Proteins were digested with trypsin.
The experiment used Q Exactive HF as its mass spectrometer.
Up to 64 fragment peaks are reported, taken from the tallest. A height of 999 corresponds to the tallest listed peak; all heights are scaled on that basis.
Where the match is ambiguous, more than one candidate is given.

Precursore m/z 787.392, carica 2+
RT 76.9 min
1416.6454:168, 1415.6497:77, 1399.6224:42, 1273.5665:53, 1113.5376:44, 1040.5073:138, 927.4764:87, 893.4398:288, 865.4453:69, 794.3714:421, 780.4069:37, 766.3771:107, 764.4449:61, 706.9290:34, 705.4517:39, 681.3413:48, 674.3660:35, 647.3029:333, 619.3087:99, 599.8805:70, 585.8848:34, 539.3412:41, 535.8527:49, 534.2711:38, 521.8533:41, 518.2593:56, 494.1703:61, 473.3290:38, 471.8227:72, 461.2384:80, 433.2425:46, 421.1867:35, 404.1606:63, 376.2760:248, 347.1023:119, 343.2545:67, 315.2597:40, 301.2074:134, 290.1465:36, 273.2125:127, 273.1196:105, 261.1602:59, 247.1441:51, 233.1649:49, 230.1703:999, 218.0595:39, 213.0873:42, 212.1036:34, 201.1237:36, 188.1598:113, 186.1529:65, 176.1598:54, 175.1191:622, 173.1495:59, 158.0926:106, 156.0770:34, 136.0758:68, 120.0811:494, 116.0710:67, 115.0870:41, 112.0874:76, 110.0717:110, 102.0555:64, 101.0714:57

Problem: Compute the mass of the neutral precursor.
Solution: Take the m/z, subtract 1.00728, multiply what remains by 2, and you get 1572.769 Da.

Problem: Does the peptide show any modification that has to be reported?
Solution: Yes. Present: a TMT 6/10/11-plex tag on the N-terminus and carbamidomethylation on C2.

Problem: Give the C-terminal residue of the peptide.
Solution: R, that is, arginine.

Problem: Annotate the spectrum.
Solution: y1+ +R 175.1191 | y2+ +D 290.1465 | y3+ +M 421.1867 | y4+ +L 534.2711 | y5+ +F 681.3413 | y6+ +V 780.4069 | y7+ +F 927.4764 | y9+ +GE 1113.5376 | y10+ +C[+57.0215] 1273.5665 | b1+ +[+229.1629]-A 301.2074 | b2+ +C[+57.0215] 461.2384 | b3+ +G 518.2593 | b4+ +E 647.3029 | b5+ +F 794.3714 | b6+ +V 893.4398 | b7+ +F 1040.5073 | y1-NH3+ 158.0926 | y2-NH3+ 273.1196 | y3-NH3+ 404.1606 | a1+ 273.2125 | a2+ 433.2425 | a4+ 619.3087 | a5+ 766.3771 | a6+ 865.4453 | int C[+57.0215]G 218.0595 | int FL-CO 233.1649 | int FV 247.1441 | int FL 261.1602 | int C[+57.0215]GE 347.1023 | int C[+57.0215]GEF 494.1703 | Imm-E 102.0555 | Imm-R-NH3 112.0874 | Imm-F 120.0811 | intact tag 230.1703

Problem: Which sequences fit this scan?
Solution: [+229.1629]-AC[+57.0215]GEFVFLMDR 99%

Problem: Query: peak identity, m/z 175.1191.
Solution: Ion y1+ is the peak at m/z 175.1191: the last residue (R), charge 1+.

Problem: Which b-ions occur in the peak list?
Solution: b1, b2, b3, b4, b5, b6 and b7.

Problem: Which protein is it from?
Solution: von Willebrand factor A domain-containing protein 5A (Vwa5a, Q99KC8), residues 278 to 288.